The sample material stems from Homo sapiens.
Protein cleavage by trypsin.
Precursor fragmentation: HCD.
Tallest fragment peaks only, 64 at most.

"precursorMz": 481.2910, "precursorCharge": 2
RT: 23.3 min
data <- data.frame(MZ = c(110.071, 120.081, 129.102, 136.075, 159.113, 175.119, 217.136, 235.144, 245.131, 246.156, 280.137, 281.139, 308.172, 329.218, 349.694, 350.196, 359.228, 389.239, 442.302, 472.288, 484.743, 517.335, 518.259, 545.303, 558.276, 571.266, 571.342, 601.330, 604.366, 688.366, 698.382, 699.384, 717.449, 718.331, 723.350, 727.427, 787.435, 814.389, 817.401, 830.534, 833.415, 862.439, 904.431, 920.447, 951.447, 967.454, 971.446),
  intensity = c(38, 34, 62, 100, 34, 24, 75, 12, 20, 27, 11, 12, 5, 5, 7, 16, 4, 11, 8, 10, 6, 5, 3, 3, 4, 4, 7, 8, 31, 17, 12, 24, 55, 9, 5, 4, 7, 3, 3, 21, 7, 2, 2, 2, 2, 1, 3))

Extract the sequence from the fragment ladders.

The 2+ precursor at m/z 481.2910 corresponds to a neutral mass of 960.567 Da.

Here is the y series, read from the C-terminus and starting from water plus a proton (19.018):
y(n) 389.239: +370.221 = a gap, not read here
y(n) 517.335: +128.096 = K
y(n) 604.366: +87.031 = S
y(n) 717.449: +113.083 = L/I
y(n) 830.534: +113.085 = L/I
Difference between MH+ and the last y ion: 131.04 = M

Together the steps give MLLSK<370.221>, with each open stretch written as its mass. L = Leu or Ile.

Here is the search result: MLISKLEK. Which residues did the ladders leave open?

Gap 370.221 -> LEK (370.222)
Whole peptide: calculated 960.568 Da, measured 960.567.

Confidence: 0.99
Peak annotations: {"129.102": "y(1)-H2O", "217.136": "a(2)", "245.131": "b(2)", "329.218": "internal ISK", "359.228": "y(6)(2+)", "389.239": "y(3)", "442.302": "internal LISK", "472.288": "precursor-H2O(2+)", "517.335": "y(4)", "604.366": "y(5)", "717.449": "y(6)", "830.534": "y(7)"}